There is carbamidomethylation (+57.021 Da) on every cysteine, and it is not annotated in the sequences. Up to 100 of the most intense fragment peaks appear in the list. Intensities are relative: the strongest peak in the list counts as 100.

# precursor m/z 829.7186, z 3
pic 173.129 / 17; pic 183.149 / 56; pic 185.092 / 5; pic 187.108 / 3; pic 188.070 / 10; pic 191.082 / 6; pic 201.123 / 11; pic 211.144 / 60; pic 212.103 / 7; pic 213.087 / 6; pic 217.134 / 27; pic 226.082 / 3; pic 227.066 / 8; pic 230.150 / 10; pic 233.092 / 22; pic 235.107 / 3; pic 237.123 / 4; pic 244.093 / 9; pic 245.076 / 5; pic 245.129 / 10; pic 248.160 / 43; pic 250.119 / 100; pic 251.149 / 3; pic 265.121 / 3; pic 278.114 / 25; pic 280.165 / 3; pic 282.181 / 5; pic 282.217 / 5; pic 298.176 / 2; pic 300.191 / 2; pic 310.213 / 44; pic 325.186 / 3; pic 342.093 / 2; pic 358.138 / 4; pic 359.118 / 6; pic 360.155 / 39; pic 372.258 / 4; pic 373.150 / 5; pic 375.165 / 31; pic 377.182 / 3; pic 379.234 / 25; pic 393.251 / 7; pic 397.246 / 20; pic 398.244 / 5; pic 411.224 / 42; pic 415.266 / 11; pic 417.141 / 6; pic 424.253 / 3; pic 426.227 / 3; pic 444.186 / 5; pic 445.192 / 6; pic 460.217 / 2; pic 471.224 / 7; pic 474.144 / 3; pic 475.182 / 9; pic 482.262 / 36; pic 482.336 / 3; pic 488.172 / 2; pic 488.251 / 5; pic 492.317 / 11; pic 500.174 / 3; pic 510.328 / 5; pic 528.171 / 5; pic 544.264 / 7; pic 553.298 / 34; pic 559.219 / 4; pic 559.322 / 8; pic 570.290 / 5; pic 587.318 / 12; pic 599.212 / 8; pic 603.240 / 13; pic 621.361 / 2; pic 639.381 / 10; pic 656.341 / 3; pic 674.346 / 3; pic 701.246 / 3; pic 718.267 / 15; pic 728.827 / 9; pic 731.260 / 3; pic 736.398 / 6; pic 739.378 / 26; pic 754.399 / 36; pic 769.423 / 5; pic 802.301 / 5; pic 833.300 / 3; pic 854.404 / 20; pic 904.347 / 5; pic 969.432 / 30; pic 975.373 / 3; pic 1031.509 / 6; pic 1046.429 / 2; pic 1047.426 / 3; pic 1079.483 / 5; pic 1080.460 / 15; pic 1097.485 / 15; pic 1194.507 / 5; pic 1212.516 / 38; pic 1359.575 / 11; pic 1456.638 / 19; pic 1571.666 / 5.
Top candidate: NYPIVSIEDPFDQDDWAAYTK
Reliability: very strong, 99%
Elemental formula: C114H159N25O38 | Mass error: +2.5 ppm | Matched intensity: 80% | Backbone bonds with an ion: 17 of 20 | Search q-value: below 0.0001 | Source protein: Enolase (DPMN_159151, A0A9D4IQG2)
Marked peaks: y2 = 248.160 | y3 = 411.224 | y4 = 482.262 | y5 = 553.298 | y6 = 739.378 | y7 = 854.404 | y8 = 969.432 | y9 = 1097.485 | y10 = 1212.516 | y11 = 1359.575 | y12 = 1456.638 | y12++ = 728.827 | y13 = 1571.666 | b2 = 278.114 | b3 = 375.165 | b4 = 488.251 | b5 = 587.318 | b6 = 674.346 | b9 = 1031.509 | y2-H2O = 230.150 | y9-H2O = 1079.483 | y9-NH3 = 1080.460 | y10-H2O = 1194.507 | b3-NH3 = 358.138 | b4-NH3 = 471.224 | b5-NH3 = 570.290 | b6-H2O = 656.341 | b7-H2O = 769.423 | a2 = 250.119 | a5 = 559.322 | int(SI-CO) = 173.129 | int(PI-CO) = 183.149 | int(DP-CO) = 185.092 | int(VS) = 187.108 | int(SI) = 201.123 | int(PI) = 211.144 | int(DP) = 213.087 | int(PF-CO) = 217.134 | int(ED-H2O) = 227.066 | int(AY) = 235.107 | int(YT-CO) = 237.123 | int(DQ) = 244.093 | int(ED) = 245.076 | int(PF) = 245.129 | int(YT) = 265.121 | int(IVS-H2O) = 282.181 | int(IVS) = 300.191 | int(PIV) = 310.213 | int(DQD) = 359.118 | int(DPF) = 360.155 | int(DWA) = 373.150 | int(PIVS) = 397.246 | int(DDW) = 417.141 | int(DWAA) = 444.186 | int(SIED) = 445.192 | int(DQDD) = 474.144 | int(DPFD) = 475.182 | int(PIVSI) = 510.328 | int(PFDQD) = 603.240 | int(PFDQDD) = 718.267

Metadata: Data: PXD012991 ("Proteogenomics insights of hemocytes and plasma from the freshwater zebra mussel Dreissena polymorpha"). Species: Dreissena polymorpha. Proteins were digested with trypsin. Mass spectrometer used: Q Exactive.